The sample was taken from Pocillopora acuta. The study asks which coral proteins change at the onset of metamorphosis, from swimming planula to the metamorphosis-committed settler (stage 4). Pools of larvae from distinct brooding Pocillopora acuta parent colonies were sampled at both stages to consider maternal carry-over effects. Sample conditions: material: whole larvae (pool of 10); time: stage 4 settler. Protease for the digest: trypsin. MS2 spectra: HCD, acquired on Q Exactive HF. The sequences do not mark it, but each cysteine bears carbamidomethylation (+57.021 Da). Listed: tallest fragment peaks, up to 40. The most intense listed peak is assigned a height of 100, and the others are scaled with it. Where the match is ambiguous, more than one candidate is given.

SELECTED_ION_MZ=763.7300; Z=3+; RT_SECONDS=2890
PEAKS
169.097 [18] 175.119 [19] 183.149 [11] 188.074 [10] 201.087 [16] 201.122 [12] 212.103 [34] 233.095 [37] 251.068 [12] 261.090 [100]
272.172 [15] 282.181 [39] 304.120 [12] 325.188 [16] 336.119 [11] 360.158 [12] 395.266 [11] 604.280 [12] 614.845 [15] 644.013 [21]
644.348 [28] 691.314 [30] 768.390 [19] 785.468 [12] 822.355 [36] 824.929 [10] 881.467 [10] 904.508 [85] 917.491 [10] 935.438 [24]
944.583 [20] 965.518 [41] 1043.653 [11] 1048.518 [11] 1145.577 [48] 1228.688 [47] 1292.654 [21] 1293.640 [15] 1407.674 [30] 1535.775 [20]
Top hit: MEVPALIKDFPLLMSHYER
Assignment confidence: confident
Mods: none | Molecular formula: C105H165N25O28S2 | Calculated monoisotopic mass: 2288.1697 Da | Mass error: -0.7 ppm | Share of listed intensity explained: 62% | Cleavages seen: 14 of 18 | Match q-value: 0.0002 | Source protein: Glutathione S-transferase (PMEA_00020781, A0AAU9XD03) | Position in protein: 173-191 | Order not fixed by the main ion series: M1-E2, P4-A5, H16-E18
Peak annotations:
| m/z | ion |
|---|---|
| 169.097 | internal-PA |
| 175.119 | y1 |
| 233.095 | a2 |
| 261.090 | b2 |
| 282.181 | internal-PAL |
| 360.158 | b3 |
| 395.266 | internal-PALI |
| 604.280 | y4 |
| 644.013 | y16+++ |
| 644.348 | y16+++ iso1 |
| 691.314 | y5 |
| 768.390 | y12++ |
| 822.355 | y6 |
| 824.929 | y13++ |
| 881.467 | y14++ |
| 935.438 | y7 |
| 965.518 | y16++ |
| 1048.518 | y8 |
| 1145.577 | y9 |
| 1292.654 | y10 |
| 1407.674 | y11 |
| 1535.775 | y12 |